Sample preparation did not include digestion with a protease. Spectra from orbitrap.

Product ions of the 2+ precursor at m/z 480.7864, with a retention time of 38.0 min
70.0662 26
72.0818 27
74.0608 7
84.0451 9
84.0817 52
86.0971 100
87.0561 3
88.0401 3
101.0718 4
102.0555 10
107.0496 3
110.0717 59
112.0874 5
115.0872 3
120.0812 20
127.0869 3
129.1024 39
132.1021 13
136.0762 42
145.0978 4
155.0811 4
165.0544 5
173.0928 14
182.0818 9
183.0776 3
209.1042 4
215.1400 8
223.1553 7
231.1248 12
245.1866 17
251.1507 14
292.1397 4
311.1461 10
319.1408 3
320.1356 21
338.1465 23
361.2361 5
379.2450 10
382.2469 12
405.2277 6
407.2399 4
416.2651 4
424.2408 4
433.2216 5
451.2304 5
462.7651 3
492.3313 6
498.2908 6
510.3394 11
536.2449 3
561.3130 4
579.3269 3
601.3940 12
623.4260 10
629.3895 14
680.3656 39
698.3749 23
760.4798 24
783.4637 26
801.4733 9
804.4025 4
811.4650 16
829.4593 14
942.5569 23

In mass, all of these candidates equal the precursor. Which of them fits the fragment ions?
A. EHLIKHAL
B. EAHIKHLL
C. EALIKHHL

Choice B, EAHIKHLL. Totals of matched b and y ions: 3 for A, 11 for B and 4 for C.

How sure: confident
Peak identities:
m/z 84.05: E-18 immonium
m/z 84.08: K-17 immonium
m/z 86.10: L/I immonium
m/z 102.06: a1
m/z 110.07: H immonium
m/z 132.10: y1
m/z 173.09: a2
m/z 183.08: b2-18
m/z 209.10: AH internal
m/z 223.16: HI-28 internal
m/z 245.19: y2
m/z 251.15: HI internal
m/z 320.14: b3-18
m/z 338.15: b3
m/z 379.25: HIK internal
m/z 382.25: y3
m/z 416.27: y7^2
m/z 433.22: b4-18
m/z 451.23: b4
m/z 492.33: y4-18
m/z 510.34: y4
m/z 561.31: b5-18
m/z 579.33: b5
m/z 623.43: y5
m/z 698.37: b6-18
m/z 760.48: y6
m/z 801.47: a7
m/z 811.47: b7-18
m/z 829.46: b7